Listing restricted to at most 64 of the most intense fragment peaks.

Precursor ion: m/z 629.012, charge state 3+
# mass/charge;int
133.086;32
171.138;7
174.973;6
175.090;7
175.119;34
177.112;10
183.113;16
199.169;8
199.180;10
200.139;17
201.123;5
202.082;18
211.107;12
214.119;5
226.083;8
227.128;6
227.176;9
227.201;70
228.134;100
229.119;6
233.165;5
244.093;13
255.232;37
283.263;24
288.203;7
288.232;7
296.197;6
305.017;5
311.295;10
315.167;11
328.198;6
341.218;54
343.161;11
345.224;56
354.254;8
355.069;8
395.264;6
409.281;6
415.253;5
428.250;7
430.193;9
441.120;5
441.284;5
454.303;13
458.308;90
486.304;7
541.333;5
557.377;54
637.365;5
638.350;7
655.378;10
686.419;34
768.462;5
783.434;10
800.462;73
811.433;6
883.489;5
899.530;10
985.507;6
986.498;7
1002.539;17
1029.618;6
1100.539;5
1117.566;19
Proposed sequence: LNIISNLDCVNEVIGIR (99%)
Elemental formula: C81H141N23O26S; Share of listed intensity explained: 73%; Order taken from the database: L1-N2
Marked peaks:
b2: 228.134
y4: 458.308
y7: 800.462
y3: 345.224
y5: 557.377
b3: 341.218
y1: 175.119
y6: 686.419
y10: 1117.566
int. SN: 202.082
y9: 1002.539
a2: 200.139
int. IS-H2O: 183.113
int. NE: 244.093
b4: 454.303
b2-NH3: 211.107
int. ISN: 315.167
int. NLD: 343.161
y7-NH3: 783.434
int. II-CO: 199.180
y8: 899.530
b6: 655.378
int. II: 227.176
int. SNLD: 430.193
int. NE-H2O: 226.083
b6-NH3: 638.350
y2: 288.203
b9: 986.498
int. NIIS: 428.250
y3-NH3: 328.198
int. LD: 229.119
y9-NH3: 985.507
b7: 768.462
int. VN: 214.119
y10-NH3: 1100.539
y4-NH3: 441.284
b8: 883.489
b6-H2O: 637.365
int. IS: 201.123
b5: 541.333

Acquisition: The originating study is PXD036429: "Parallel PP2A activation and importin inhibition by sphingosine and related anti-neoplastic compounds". Sample from Mus musculus. The study identifies protein targets of sphingosine-like anti-cancer compounds (SH-BC-893, FTY720, sphingosine), finding the PP2A scaffold PPP2R1A and several importins. This run belongs to the crosslinking experiments: recombinant PPP2R1A was UV-crosslinked to the photoactivatable probe 893-diazirine and digested with trypsin to map the crosslinked residues. Recombinant protein UV-crosslinked with 893-diazirine, trypsin digested; nanoLC C18 (5-35% acetonitrile, 0.2% formic acid), data-dependent HCD MS/MS on Q Exactive HF. Sample details: material: recombinant PPP2R1A protein; treatment: 893-diazirine UV crosslinking; dose: 10 µM probe. Cleaved with trypsin. Instrument used: Q Exactive HF. Fragmentation used: HCD.